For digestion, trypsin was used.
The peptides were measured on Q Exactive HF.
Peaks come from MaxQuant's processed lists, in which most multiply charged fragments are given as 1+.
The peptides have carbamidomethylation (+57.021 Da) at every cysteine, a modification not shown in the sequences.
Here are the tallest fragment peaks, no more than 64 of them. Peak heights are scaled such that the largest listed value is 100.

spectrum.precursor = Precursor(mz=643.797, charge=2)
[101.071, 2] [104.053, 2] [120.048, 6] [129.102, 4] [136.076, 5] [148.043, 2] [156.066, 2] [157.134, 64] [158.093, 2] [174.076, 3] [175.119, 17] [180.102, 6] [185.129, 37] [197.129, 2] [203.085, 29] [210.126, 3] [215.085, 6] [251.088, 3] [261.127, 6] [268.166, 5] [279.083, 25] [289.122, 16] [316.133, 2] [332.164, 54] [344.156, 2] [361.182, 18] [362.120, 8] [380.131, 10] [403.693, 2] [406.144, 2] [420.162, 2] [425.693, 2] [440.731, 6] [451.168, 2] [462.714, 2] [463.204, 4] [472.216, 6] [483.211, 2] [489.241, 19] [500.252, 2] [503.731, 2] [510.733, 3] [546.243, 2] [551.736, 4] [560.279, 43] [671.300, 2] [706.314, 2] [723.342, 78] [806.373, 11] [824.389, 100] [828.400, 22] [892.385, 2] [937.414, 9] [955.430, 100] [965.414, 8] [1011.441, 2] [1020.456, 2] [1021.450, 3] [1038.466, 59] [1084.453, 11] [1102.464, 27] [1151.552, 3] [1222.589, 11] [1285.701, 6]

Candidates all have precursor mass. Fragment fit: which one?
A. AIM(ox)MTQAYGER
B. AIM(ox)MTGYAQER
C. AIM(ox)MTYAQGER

Chosen: C (AIM(ox)MTYAQGER). Matched b and y ions: 10 for A, 9 for B and 12 for C.

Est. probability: 0.99
Ion assignments: 101.071 imm Q; 104.053 imm M; 136.076 imm Y; 157.134 a2; 158.093 y1-NH3; 175.119 y1; 185.129 b2; 251.088 int(M(ox)M-CO); 261.127 int(IM(ox)); 268.166 b3-CH4SO; 279.083 int(M(ox)M); 332.164 b3; 344.156 y3-NH3; 361.182 y3; 362.120 int(M(ox)MT-H2O); 380.131 int(M(ox)MT); 403.693 y7-H2O(2+); 463.204 b4; 472.216 y4-NH3; 489.241 y4; 500.252 b5-CH4SO; 546.243 b5-H2O; 551.736 y9(2+); 560.279 y5; 706.314 y6-NH3; 723.342 y6; 806.373 y7-H2O; 824.389 y7; 937.414 y8-H2O; 955.430 y8; 965.414 b9-H2O; 1038.466 y9-CH4SO; 1084.453 y9-H2O; 1102.464 y9; 1151.552 y10-CH4SO